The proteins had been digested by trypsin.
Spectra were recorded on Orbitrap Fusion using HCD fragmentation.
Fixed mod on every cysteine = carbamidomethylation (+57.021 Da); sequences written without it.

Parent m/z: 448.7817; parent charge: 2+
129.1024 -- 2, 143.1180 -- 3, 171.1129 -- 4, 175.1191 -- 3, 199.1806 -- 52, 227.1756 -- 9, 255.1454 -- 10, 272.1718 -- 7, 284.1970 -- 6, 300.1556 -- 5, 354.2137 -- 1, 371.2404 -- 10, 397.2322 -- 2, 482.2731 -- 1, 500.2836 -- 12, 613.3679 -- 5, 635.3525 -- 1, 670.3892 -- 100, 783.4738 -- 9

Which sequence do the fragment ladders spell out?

Charge 2+ and m/z 448.7817 put the neutral mass of the precursor at 895.549 Da.

y fragments, read from the C-terminus, starting with one water and one proton (19.018):
y1 175.1191: +156.1013 = R
y2 272.1718: +97.0527 = P
y3 371.2404: +99.0686 = V
y4 500.2836: +129.0432 = E
y5 613.3679: +113.0843 = L/I
y6 670.3892: +57.0213 = G
y7 783.4738: +113.0846 = L/I
Last y ion to whole peptide (MH+): 113.08 = L/I

b-ion ladder, read starting at the N-terminus, from a single proton (1.007):
b2 227.1756: +226.1683 = perhaps L/I + L/I
b3 284.1970: +57.0214 = G

For the matched peptide, LIGLEVPR, the calculated mass is 895.549 Da. These steps cannot tell L from I.

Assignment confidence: 99%
Fragment ions: 143.1180 int IG-28, 171.1129 int IG, 175.1191 y1, 199.1806 a2, 227.1756 b2, 255.1454 y2-17, 272.1718 y2, 284.1970 b3, 300.1556 int GLE, 354.2137 y3-17, 371.2404 y3, 482.2731 y4-18, 500.2836 y4, 613.3679 y5, 670.3892 y6, 783.4738 y7